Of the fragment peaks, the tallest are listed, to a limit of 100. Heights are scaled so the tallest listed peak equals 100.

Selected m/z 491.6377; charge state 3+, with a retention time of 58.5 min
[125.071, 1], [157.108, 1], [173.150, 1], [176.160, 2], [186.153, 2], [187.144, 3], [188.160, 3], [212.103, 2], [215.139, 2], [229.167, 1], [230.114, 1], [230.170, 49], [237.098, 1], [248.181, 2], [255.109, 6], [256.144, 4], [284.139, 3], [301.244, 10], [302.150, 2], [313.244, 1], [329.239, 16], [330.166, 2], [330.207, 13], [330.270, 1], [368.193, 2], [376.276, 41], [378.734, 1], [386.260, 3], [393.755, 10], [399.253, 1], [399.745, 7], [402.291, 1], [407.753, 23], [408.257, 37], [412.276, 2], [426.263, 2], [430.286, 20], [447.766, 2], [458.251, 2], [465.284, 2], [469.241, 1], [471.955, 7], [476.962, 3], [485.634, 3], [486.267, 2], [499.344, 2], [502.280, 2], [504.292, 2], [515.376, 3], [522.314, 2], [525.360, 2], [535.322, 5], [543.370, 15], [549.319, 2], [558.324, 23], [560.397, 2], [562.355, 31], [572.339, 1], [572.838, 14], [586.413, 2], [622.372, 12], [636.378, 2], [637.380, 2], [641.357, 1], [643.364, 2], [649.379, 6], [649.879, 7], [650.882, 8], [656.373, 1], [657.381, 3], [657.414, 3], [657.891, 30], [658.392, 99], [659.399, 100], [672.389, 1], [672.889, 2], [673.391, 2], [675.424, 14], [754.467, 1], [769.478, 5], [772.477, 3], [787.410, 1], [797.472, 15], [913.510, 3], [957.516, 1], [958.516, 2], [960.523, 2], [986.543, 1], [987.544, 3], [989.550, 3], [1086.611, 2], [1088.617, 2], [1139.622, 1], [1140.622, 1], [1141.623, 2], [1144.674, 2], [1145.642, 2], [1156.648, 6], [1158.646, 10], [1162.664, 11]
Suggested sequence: (tmt)-VTLDRPWK(tmt) 99%
PTMs: a TMT 6/10/11-plex tag on the N-terminus and a TMT 6/10/11-plex tag on K8 | Molecular formula: C63[13C]8H115N15[15N]2O16 | Monoisotopic mass: 1471.8917 Da | Error: -0.3 ppm | Intensity explained: 55% | Source protein: LD44267p (Dmel\CG1105, Q9VI53)
Labelled peaks: 658.392 (b4); 230.170 (cleaved tag); 376.276 (y1); 408.257 (y4++); 562.355 (y2); 407.753 (b5++); 430.286 (b2); 329.239 (b1); 543.370 (b3); 797.472 (b5-NH3); 572.838 (y7++); 330.207 (y3++); 301.244 (a1); 399.745 (y4-NH3++); 256.144 (internal PW-CO); 515.376 (a3); 187.144 (internal TL-CO); 913.510 (y5-NH3); 284.139 (internal PW); 485.634 (parent-H2O+++); 549.319 (b7++); 522.314 (y6++); 412.276 (b2-H2O); 525.360 (b3-H2O); 215.139 (internal TL); 486.267 (internal TLDR); 1144.674 (y7); 330.166 (internal TLD); 447.766 (b6-NH3++); 402.291 (a2)

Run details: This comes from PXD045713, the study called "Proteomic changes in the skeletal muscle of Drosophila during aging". The sample under study is from Drosophila melanogaster. Recorded for this sample: run type: fraction series; strain: w1118; material: thorax (skeletal muscle), male; mixed conditions: age 1 week and 8 weeks; fraction: 7. Protein cleavage by trypsin. Instrument = Orbitrap Fusion; fragmentation = HCD.